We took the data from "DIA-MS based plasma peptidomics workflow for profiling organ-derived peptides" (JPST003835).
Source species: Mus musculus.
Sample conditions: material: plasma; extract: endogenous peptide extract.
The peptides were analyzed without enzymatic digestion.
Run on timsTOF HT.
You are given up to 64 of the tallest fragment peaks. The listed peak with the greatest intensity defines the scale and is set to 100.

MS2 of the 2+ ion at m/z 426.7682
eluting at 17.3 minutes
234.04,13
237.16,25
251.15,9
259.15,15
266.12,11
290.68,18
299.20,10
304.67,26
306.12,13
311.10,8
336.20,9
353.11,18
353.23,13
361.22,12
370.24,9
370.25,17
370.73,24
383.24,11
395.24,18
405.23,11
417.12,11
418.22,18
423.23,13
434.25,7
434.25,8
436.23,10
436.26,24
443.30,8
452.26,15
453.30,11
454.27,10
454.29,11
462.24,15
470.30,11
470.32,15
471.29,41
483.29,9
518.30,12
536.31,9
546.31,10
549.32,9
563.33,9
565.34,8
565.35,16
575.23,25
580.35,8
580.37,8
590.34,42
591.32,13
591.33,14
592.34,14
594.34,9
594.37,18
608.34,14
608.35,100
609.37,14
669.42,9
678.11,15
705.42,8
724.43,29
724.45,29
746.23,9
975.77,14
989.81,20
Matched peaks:
  608.35 b6
  590.34 b6-H2O
  471.29 b5
  724.43 y7
  304.67 b6^2+
  591.33 b6-NH3
  423.23 int LATH
  361.22 b7^2+
  454.27 b5-NH3
  299.20 b3
  370.24 b4
  536.31 y5-H2O
  483.29 y4
  443.30 a5
  580.35 a6
Peptide: KGLATHIL
Confidence: 0.60
Alternative assignments: KAGLTHLI, probability 0.40